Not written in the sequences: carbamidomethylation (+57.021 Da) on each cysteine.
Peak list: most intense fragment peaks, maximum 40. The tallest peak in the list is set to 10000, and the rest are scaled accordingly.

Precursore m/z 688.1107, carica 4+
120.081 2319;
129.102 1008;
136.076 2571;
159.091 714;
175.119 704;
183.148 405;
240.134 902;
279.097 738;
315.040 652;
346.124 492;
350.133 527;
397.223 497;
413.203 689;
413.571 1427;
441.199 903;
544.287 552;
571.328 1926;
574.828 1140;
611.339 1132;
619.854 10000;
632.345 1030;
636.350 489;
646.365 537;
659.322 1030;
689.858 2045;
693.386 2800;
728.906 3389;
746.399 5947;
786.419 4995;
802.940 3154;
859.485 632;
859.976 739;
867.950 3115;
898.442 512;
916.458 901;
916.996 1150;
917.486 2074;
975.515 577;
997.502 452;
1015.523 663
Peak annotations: 619.854 y10(2+) | 786.419 y13(2+) | 728.906 y12(2+) | 867.950 y14(2+) | 693.386 y11(2+) | 136.076 Imm-Y | 120.081 Imm-F | 917.486 y15(2+) | 571.328 y9(2+) | 413.571 y10(3+) | 611.339 y10-17(2+) | 659.322 int. PLWFD | 240.134 b2-18 | 916.458 b7 | 279.097 int. YD | 159.091 Imm-W | 175.119 y1 | 1015.523 b8 | 544.287 int. PLWF | 646.365 y5 | 350.133 int. YDA | 898.442 b7-18 | 397.223 int. PLW | 636.350 b5-18
Candidate sequences: {"EKPLWFDVYDAFPPLREPVFQR": 0.90}
Chemical formula: C133H189N31O33
Monoisotopic mass: 2748.4064 Da
Precursor mass error: +2.6 ppm
Share of listed intensity explained: 68%
Backbone bonds with an ion: 9 of 21
Protein: Small ribosomal subunit protein mS23 (MRPS23, Q9Y3D9)
Species: Homo sapiens
Order taken from the database: E1-D7, P14-E17, P18-Q21

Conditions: Sample species: Homo sapiens. Digestion enzyme: trypsin. For these spectra the fragmentation method was HCD.